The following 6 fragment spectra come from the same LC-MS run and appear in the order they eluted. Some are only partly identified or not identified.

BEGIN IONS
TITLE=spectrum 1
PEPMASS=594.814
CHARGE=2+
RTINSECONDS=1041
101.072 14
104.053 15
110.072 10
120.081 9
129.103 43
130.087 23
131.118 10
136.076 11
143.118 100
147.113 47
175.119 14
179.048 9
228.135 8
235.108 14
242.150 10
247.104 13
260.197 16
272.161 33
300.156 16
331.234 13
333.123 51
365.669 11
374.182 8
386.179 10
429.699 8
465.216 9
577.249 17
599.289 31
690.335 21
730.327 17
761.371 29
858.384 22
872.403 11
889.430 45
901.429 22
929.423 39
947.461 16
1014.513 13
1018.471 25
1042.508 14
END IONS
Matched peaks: {"imm Q": 101.072, "imm M": 104.053, "y1-18": 129.103, "y1-17": 130.087, "y1": 147.113, "y2": 260.197, "y3": 331.234, "b6^2": 365.669, "b3": 386.179, "b7^2": 429.699, "b8^2": 465.216, "b5": 599.289, "b6": 730.327, "b7": 858.384, "a8": 901.429, "b8": 929.423, "y9-18": 1014.513, "b9": 1042.508}
Likeliest peptide: RNDVNMQALK
Conf.: very high
Close rivals: none found
Modifications: none
Molecular formula: C48H85N17O16S
Intensity explained: 43%
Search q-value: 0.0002
Termini: one end was not made by the enzyme
Residues whose order the peaks leave open: R1-D3, V4-N5

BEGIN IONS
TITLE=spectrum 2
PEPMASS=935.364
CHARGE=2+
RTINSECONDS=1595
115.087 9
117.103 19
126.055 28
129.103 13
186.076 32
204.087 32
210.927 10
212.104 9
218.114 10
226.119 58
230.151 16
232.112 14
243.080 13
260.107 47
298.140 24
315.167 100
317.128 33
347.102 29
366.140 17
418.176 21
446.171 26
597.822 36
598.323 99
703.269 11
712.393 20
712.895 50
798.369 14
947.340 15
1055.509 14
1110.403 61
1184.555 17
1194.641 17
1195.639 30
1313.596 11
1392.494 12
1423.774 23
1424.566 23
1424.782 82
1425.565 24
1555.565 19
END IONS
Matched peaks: {"y2": 218.114, "a2": 232.112, "b2": 260.107, "y3-17": 298.140, "y3": 315.167, "b3": 317.128, "int. C[Carbamidomethyl]GE": 347.102, "a4": 418.176, "b4": 446.171, "int. PDSDC[Carbamidomethyl]K": 703.269, "b12": 1392.494, "y12": 1424.566, "y12 isotope": 1425.565, "b13": 1555.565}
Likeliest peptide: VC[Carbamidomethyl]GEPDSDC[Carbamidomethyl]KDEYPQA
Conf.: high
Close rivals: none found
Modifications: carbamidomethylation on C2 and carbamidomethylation on C9
Molecular formula: C75H112N20O32S2
Intensity explained: 35%
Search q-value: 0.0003
Termini: one end was not made by the enzyme
Residues whose order the peaks leave open: V1-C2, P5-E12, Q15-A16

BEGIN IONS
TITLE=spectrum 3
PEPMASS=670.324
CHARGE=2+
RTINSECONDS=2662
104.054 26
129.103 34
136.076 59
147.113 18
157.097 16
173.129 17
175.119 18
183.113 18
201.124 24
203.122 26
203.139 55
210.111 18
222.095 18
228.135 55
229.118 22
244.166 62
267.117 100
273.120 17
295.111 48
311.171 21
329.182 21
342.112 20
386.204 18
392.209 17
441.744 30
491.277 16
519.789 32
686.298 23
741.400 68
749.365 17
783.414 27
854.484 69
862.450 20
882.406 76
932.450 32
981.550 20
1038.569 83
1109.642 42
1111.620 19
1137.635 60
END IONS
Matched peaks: {"imm M": 104.054, "y1-18": 129.103, "imm Y": 136.076, "y1": 147.113, "y2": 244.166, "a2": 267.117, "int. SGQ": 273.120, "b2": 295.111, "int. ISGQ": 386.204, "y9": 932.450}
Likeliest peptide: MYISGQLGMDPK
Conf.: moderate
Close rivals: none found

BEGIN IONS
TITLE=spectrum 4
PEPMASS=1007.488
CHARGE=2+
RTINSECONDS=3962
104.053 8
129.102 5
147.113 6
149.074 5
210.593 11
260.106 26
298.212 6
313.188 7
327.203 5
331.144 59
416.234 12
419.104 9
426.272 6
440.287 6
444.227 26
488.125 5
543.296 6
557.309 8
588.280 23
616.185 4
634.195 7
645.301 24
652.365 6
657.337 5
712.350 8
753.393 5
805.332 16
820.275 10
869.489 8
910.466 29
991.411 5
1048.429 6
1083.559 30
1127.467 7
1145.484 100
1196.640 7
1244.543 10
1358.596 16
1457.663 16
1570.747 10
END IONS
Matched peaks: {"imm M": 104.053, "y1-18": 129.102, "y1": 147.113, "b2": 260.106, "int. AII": 298.212, "int. QAI": 313.188, "int. IVN": 327.203, "b3": 331.144, "a4": 416.234, "int. QAII": 426.272, "int. IIVN": 440.287, "b4": 444.227, "b5": 557.309, "y5": 588.280, "y6": 645.301, "b7-17": 753.393, "y7": 805.332, "b8": 869.489, "y8": 991.411, "y9": 1048.429, "y10-18": 1127.467, "y10": 1145.484, "y11": 1244.543, "y12": 1358.596, "y13": 1457.663, "y14": 1570.747}
Likeliest peptide: MQAIIVNVPGWC[Carbamidomethyl]GPPSC[Carbamidomethyl]K
Conf.: very high
Close rivals: none found
Modifications: carbamidomethylation on C12 and carbamidomethylation on C17
Molecular formula: C88H140N24O24S3
Intensity explained: 75%
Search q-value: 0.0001
Termini: one end was not made by the enzyme
Residues whose order the peaks leave open: M1-Q2, P14-C17

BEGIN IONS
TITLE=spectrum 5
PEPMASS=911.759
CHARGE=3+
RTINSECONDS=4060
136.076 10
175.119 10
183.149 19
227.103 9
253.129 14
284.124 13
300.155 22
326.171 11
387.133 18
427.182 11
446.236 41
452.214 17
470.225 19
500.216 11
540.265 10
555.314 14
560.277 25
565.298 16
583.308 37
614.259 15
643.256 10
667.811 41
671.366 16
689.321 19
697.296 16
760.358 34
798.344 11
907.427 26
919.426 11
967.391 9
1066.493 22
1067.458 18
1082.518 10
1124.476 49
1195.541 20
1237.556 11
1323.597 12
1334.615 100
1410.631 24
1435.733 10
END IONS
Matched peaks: {"y1": 175.119, "int. PE": 227.103, "int. GPE": 284.124, "int. TTP": 300.155, "int. PEV": 326.171, "int. PC[Carbamidomethyl]E": 387.133, "y4": 446.236, "int. PC[Carbamidomethyl]EL": 500.216, "a6": 555.314, "y5": 560.277, "b6-18": 565.298, "b6": 583.308, "y12^2": 667.811, "y6": 689.321, "y7": 760.358, "y8": 907.427, "y9": 1067.458, "b10": 1082.518, "y10": 1124.476, "y11": 1237.556, "y12": 1334.615}
Likeliest peptide: LSGPEVPC[Carbamidomethyl]ELN[Deamidated]TTPLGC[Carbamidomethyl]FAENPSSR
Conf.: low
Close rivals: LSGPEVPC[Carbamidomethyl]ELNTTPLGC[Carbamidomethyl]FAENPSSR at M+1, low
Either deamidation, or the instrument picked a heavier isotope.

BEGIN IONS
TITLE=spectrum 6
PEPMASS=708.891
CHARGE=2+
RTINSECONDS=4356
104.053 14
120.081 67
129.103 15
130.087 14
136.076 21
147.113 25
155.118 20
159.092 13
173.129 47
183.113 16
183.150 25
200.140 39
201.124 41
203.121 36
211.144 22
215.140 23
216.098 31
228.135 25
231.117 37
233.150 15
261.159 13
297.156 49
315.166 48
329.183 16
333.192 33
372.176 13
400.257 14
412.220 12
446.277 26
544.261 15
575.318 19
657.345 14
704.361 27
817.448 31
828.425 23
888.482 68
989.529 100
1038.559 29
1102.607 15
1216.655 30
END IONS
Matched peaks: none made
Likeliest peptide: unknown

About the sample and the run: Sample from Actinia fragacea. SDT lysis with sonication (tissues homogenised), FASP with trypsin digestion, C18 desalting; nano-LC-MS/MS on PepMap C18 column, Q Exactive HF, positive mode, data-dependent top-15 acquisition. Recorded for this sample: extract: SDT buffer protein extract, trypsin digest. The proteins had been digested by trypsin. Spectra were recorded on Q Exactive HF using HCD fragmentation.